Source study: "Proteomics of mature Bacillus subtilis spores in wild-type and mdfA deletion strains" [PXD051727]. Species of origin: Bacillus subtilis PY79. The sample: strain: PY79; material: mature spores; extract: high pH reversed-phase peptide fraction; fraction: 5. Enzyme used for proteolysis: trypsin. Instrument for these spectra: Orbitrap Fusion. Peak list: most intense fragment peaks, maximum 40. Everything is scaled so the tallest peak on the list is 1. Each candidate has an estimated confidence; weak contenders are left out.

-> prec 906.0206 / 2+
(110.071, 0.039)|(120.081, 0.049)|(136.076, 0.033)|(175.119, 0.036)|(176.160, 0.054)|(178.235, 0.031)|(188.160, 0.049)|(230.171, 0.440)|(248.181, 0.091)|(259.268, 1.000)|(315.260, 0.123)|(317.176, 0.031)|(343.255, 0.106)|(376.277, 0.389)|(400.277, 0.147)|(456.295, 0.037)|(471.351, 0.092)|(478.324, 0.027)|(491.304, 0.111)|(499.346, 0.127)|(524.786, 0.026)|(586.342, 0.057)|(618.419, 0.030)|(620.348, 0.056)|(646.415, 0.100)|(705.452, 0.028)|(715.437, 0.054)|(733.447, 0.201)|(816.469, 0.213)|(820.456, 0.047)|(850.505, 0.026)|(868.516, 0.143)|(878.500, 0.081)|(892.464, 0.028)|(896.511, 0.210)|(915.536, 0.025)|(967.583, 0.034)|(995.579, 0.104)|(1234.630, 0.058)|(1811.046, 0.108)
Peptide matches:
1. (+229.16)-IGVFSYVPVEN(+0.98)K(+229.16) | 99%
Mods: a TMT 6/10/11-plex tag on the N-terminus, deamidation on N11 and a TMT 6/10/11-plex tag on K12
Chemical formula: C80[13C]8H137N15[15N]2O23
Monoisotopic mass: 1810.0282 Da
Explained intensity: 65%
Bonds covered: 10 of 11
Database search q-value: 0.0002
Protein: Sporulation protein YpeB (ypeB, P38490)
Taxon: Bacillus subtilis
Neutral mass: 1810.027 Da
Order taken from the database: P8-V9
Matched peaks: 120.081 is immonium F, 136.076 is immonium Y, 230.171 is tag ion, 315.260 is a1, 343.255 is b1, 376.277 is y1, 400.277 is b2, 471.351 is a3, 491.304 is y2, 499.346 is b3, 618.419 is a4, 620.348 is y3, 646.415 is b4, 705.452 is a5, 715.437 is b5-H2O, 733.447 is b5, 816.469 is y5, 868.516 is a6, 878.500 is b6-H2O, 896.511 is b6, 915.536 is y6, 967.583 is a7, 995.579 is b7, 1811.046 is precursor